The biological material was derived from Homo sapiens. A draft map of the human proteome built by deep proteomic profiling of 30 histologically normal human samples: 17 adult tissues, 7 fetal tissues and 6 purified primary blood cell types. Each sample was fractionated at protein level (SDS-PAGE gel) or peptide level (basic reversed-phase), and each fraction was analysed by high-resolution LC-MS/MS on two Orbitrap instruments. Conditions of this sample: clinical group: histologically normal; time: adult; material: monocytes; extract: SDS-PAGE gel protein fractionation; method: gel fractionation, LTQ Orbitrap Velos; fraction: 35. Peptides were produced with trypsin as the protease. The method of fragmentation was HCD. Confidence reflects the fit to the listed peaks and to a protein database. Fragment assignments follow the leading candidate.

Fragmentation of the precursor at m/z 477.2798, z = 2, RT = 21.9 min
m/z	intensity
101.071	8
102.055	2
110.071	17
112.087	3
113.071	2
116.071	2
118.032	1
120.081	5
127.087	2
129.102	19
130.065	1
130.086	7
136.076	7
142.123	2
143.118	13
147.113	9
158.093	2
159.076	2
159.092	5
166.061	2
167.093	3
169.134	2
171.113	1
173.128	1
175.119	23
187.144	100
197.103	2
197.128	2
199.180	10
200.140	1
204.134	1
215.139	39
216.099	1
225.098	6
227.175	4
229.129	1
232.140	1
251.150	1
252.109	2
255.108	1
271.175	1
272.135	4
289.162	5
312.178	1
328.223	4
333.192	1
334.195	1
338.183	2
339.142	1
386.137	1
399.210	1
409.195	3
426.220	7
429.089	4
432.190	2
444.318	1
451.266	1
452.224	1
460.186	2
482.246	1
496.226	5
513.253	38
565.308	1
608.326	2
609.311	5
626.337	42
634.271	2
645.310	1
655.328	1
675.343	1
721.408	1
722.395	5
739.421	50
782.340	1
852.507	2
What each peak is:
m/z 175.119: y1 +R
m/z 289.162: y2 +N
m/z 426.220: y3 +H
m/z 513.253: y4 +S
m/z 626.337: y5 +L
m/z 739.421: y6 +L
m/z 852.507: y7 +L
m/z 215.139: b2 +TL
m/z 328.223: b3 +L
m/z 158.093: y1-NH3
m/z 272.135: y2-NH3
m/z 409.195: y3-NH3
m/z 496.226: y4-NH3
m/z 608.326: y5-H2O
m/z 609.311: y5-NH3
m/z 721.408: y6-H2O
m/z 722.395: y6-NH3
m/z 197.128: b2-H2O
m/z 187.144: a2
m/z 197.103: internal-SH-CO
m/z 199.180: internal-LL-CO
m/z 225.098: internal-SH
m/z 227.175: internal-LL
m/z 252.109: internal-HN
m/z 338.183: internal-LSH
m/z 339.142: internal-SHN
m/z 451.266: internal-LLSH
m/z 452.224: internal-LSHN
m/z 110.071: imm(H)
m/z 112.087: imm(R-NH3)
Leading candidate: TLLLSHNR
Assignment confidence: 99%
Modifications: none | Molecular formula: C41H72N14O12 | Calculated monoisotopic mass: 952.5454 Da | Share of listed intensity explained: 75% | Backbone bonds with an ion: 7 of 7 | Precursor neutral mass: 952.545 Da | Order not fixed by the main ion series: none